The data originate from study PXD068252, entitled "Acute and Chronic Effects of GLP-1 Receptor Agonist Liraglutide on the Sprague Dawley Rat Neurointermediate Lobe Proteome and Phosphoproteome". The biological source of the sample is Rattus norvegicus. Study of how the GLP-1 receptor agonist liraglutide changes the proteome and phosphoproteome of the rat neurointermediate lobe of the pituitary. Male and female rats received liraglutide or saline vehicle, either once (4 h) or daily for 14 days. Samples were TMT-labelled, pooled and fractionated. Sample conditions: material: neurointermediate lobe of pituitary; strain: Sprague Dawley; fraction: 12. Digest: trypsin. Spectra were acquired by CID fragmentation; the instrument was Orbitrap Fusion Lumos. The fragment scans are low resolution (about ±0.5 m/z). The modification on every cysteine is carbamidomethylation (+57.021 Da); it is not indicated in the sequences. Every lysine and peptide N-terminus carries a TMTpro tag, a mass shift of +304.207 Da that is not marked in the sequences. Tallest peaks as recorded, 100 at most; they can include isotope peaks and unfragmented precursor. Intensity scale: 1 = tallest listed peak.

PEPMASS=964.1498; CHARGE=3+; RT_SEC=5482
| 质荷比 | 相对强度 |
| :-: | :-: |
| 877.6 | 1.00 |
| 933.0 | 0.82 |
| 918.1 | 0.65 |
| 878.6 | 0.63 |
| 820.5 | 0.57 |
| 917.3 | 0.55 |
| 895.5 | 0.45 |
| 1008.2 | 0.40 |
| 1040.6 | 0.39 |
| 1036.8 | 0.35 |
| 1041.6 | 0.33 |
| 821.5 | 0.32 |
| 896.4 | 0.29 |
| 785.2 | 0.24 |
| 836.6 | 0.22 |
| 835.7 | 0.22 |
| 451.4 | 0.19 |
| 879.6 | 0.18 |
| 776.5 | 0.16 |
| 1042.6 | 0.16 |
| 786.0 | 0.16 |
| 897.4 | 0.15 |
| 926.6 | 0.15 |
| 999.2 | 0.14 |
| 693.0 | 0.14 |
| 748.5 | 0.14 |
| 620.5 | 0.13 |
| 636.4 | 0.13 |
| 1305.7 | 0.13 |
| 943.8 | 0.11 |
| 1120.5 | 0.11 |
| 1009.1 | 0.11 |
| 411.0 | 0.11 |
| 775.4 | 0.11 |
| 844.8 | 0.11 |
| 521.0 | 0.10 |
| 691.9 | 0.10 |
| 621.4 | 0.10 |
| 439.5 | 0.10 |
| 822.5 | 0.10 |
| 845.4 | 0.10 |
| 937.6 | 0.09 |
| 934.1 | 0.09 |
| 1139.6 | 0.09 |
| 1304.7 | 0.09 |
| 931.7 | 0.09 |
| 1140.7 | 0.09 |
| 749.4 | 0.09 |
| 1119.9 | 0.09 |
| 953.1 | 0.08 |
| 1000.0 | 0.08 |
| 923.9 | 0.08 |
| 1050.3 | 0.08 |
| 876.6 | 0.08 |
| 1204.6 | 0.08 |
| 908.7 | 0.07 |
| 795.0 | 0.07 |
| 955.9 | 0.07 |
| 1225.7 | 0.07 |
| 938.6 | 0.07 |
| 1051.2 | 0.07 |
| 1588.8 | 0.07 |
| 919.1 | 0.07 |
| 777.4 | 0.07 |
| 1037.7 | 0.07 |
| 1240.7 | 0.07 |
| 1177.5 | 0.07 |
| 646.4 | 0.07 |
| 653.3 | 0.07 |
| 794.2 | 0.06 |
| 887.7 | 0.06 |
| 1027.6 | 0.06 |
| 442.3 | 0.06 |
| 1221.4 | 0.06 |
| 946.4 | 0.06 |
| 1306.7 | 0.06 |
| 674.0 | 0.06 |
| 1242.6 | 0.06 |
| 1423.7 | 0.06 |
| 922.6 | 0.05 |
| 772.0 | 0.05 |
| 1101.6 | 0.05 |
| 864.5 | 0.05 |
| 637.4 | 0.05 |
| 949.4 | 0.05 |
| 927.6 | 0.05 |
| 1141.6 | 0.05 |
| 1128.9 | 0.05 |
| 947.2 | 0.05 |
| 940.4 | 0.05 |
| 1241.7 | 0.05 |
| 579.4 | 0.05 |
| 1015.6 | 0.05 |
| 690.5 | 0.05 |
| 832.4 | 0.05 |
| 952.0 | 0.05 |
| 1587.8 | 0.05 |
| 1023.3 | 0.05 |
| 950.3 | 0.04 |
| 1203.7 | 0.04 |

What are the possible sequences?
SDIQM(+15.99)PFTCSVTYYGPSGQK
Posterior probability: 99%
Not ruled out: none

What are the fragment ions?
y5 2+: 411.0
y1: 451.4
y7 2+: 521.0
y2: 579.4
b3: 620.5
y3: 636.4
y3 isotope: 637.4
b4: 748.5
b11-H2O 2+: 785.2
y5: 820.5
y5 isotope: 821.5
b12-H2O 2+: 835.7
b12 2+: 844.8
y13 2+: 876.6
y6: 877.6
y6 isotope: 878.6
b5: 895.5
b5 isotope: 896.4
b13-H2O 2+: 917.3
y7: 1040.6
y7 isotope: 1041.6
b7: 1139.6
y8: 1203.7
b8: 1240.7
b8 isotope: 1241.7
y9: 1304.7

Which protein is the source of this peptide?
CD166 antigen (Alcam, O35112), residues 212 to 231.